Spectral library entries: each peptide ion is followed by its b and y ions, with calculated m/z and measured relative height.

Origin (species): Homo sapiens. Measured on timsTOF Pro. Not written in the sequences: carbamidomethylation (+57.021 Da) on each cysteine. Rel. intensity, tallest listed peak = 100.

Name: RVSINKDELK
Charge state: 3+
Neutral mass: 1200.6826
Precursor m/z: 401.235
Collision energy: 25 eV
# Ion m/z,Intensity,Annotation
260.197,68,y2
316.684,54,y5^2+
343.209,68,b3
389.239,51,y3
407.233,100,b7^2+
456.293,52,b4
504.266,22,y4
570.336,16,b5
632.361,34,y5
746.404,27,y6
813.458,57,b7

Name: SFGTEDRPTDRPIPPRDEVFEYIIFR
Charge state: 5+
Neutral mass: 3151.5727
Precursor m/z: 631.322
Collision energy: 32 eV
# Ion m/z,Intensity,Annotation
235.108,61,b2
393.177,69,b4
435.271,57,y3
548.355,45,y4
711.419,85,y5
792.414,100,y12^2+
793.348,37,b7
840.461,40,y6
840.941,39,y13^2+
946.009,39,y15^2+
987.530,82,y7
1221.588,42,b21^2+

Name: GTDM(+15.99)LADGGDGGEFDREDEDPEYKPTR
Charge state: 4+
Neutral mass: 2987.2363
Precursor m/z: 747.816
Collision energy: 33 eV
# Ion m/z,Intensity,Annotation
373.219,52,y3
421.139,36,b4
445.740,98,y7^2+
534.223,82,b5
605.260,31,b6
664.378,65,y5
793.420,37,y6
834.330,7,b9
890.473,77,y7
898.908,100,y14^2+
1020.451,7,y17^2+
1134.543,30,y9
1134.986,63,y20^2+

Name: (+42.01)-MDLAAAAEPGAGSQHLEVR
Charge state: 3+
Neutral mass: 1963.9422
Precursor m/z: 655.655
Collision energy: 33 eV
# Ion m/z,Intensity,Annotation
274.187,23,y2
289.085,35,b2
391.219,23,y6^2+
402.169,94,b3
403.230,27,y3
434.735,27,y7^2+
473.206,55,b4
498.765,25,y9^2+
516.314,23,y4
527.275,26,y10^2+
544.244,36,b5
575.802,100,y11^2+
615.281,18,b6
640.323,11,y12^2+
653.373,30,y5
675.842,25,y13^2+
711.360,15,y14^2+
725.325,9,b15^2+
746.879,29,y15^2+
781.432,23,y6
781.867,38,b16^2+
782.397,38,y16^2+
838.939,18,y17^2+
868.464,28,y7
925.485,26,y8
996.522,7,y9
1053.544,12,y10
1150.596,34,y11
1312.584,13,b14

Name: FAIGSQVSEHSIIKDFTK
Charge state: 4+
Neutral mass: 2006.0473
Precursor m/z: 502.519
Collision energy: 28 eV
# Ion m/z,Intensity,Annotation
219.113,67,b2
389.218,99,b4
395.229,30,y3
510.256,96,y4
544.809,100,y9^2+
638.351,58,y5
652.846,70,y11^2+
702.380,66,y12^2+
703.377,69,b7
751.435,41,y6
766.409,32,y13^2+
809.925,21,y14^2+
838.436,64,y15^2+
864.519,19,y7
880.454,24,b16^2+
951.551,29,y8
1088.610,6,y9

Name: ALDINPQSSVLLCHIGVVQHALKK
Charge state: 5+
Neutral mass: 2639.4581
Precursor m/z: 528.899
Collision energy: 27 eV
# Ion m/z,Intensity,Annotation
275.208,56,y2
300.155,65,b3
527.282,48,b5
546.848,53,y10^2+
695.393,46,y12^2+
751.935,47,y13^2+
808.477,57,y14^2+
823.515,55,y7
979.605,58,y9
1092.689,100,y10

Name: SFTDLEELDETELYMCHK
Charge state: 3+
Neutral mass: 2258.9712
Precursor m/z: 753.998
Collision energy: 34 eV
# Ion m/z,Intensity,Annotation
444.202,58,y3
451.182,92,b4
575.243,77,y4
738.306,24,y5
784.342,90,y12^2+
851.390,51,y6
905.405,100,y14^2+
980.433,98,y7
1013.443,79,y16^2+

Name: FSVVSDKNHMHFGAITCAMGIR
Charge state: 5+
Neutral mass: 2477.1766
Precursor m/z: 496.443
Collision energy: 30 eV
# Ion m/z,Intensity,Annotation
334.176,35,b3
345.224,82,y3
354.170,61,y6^2+
476.265,100,y4
547.302,72,y5
598.799,41,y11^2+
641.803,45,b11^2+
707.333,25,y6
743.848,31,b13^2+
779.367,36,b14^2+
808.380,3,y7
922.447,27,y16^2+
1196.591,36,y11

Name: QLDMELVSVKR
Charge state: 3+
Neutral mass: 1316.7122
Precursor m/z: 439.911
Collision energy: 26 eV
# Ion m/z,Intensity,Annotation
242.150,59,b2
303.214,58,y2
357.177,24,b3
402.282,39,y3
415.758,54,y7^2+
481.279,35,y8^2+
489.314,100,y4
538.792,33,y9^2+
588.383,76,y5
595.334,29,y10^2+
617.260,34,b5
701.467,33,y6
730.344,10,b6
830.509,31,y7
961.550,9,y8

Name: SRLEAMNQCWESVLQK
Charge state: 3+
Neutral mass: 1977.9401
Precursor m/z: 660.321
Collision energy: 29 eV
# Ion m/z,Intensity,Annotation
275.171,36,y2
344.676,55,b6^2+
357.224,32,b3
388.255,28,y3
401.697,44,b7^2+
445.243,41,y7^2+
465.727,100,b8^2+
486.267,37,b4
487.324,48,y4
525.258,32,y8^2+
545.742,41,b9^2+
557.304,48,b5
574.356,59,y5
589.287,30,y9^2+
638.782,24,b10^2+
688.345,40,b6
703.398,41,y6
746.819,61,b12^2+
796.353,11,b13^2+
802.388,28,b7
852.895,39,b14^2+
889.478,36,y7
930.446,20,b8
1049.508,4,y8
1177.567,21,y9

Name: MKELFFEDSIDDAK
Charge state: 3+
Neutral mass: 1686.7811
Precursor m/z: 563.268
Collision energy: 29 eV
# Ion m/z,Intensity,Annotation
260.143,45,b2
333.177,55,y3
382.177,53,y7^2+
448.204,100,y4
502.269,39,b4
520.742,39,b8^2+
561.288,37,y5
648.320,39,y6
649.338,39,b5
763.347,49,y7
778.878,61,y13^2+
892.389,26,y8
925.449,7,b7
1040.476,22,b8

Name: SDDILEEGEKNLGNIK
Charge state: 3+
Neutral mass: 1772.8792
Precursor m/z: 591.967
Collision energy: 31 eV
# Ion m/z,Intensity,Annotation
318.093,100,b3
544.261,76,b5
544.345,61,y5
551.299,64,y10^2+
615.820,71,y11^2+
658.388,49,y6
672.362,85,y12^2+
728.904,95,y13^2+
786.483,15,y7
843.931,67,y15^2+
915.526,48,y8

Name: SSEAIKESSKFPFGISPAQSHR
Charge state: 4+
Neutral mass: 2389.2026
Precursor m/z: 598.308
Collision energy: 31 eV
# Ion m/z,Intensity,Annotation
304.114,28,b3
312.178,59,y2
348.183,79,y6^2+
375.151,35,b4
399.210,48,y3
488.235,33,b5
527.268,36,y4
550.286,80,y10^2+
597.804,59,b11^2+
598.306,80,y5
598.812,100,y11^2+
695.358,55,y6
745.373,45,b7
782.390,25,y7
832.405,36,b8
848.433,53,b16^2+
887.947,43,y16^2+
895.474,25,y8
919.437,32,b9
932.478,32,b18^2+
952.496,49,y9
1047.532,17,b10
1099.564,74,y10
1194.600,11,b11